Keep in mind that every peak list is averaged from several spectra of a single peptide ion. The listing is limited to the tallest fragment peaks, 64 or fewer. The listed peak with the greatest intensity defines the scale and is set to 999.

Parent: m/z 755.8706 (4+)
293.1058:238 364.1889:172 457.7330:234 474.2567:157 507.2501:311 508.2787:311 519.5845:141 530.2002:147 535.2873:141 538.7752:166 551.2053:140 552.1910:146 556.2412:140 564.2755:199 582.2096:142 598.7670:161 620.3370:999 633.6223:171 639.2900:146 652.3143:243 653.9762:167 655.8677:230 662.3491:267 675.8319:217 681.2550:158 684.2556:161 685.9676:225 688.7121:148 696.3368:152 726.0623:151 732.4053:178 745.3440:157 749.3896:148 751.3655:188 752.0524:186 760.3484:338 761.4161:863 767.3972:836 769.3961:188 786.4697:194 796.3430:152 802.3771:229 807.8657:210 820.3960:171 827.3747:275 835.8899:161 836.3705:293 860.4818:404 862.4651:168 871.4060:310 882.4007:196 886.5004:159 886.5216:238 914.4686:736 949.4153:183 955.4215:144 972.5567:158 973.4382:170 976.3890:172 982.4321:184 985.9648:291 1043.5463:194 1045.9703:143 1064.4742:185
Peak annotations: 457.7330 is y7++; 474.2567 is b10++; 507.2501 is y4; 508.2787 is b5; 538.7752 is b11-H2O++; 620.3370 is y5; 662.3491 is b7; 675.8319 is b14++; 749.3896 is y6-H2O; 761.4161 is b8; 767.3972 is y6; 827.3747 is y15-NH3++; 860.4818 is b9; 871.4060 is y16++; 914.4686 is y7; 955.4215 is y18-NH3++
Ranked matches:
- LVHTGPGVVSM(+15.99)ANAGPNTN(+0.98)GSQFFIC(+57.02)TVK (65%)
- LVHTGPGVVSM(+15.99)ANAGPN(+0.98)TNGSQFFIC(+57.02)TVK (15%)
- LVHTGPGVVSM(+15.99)ANAGPNTNGSQ(+0.98)FFIC(+57.02)TVK (10%)
Same sequence; the site is what is uncertain.

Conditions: This one is from Zea mays. The technique used to fragment the peptides was CID.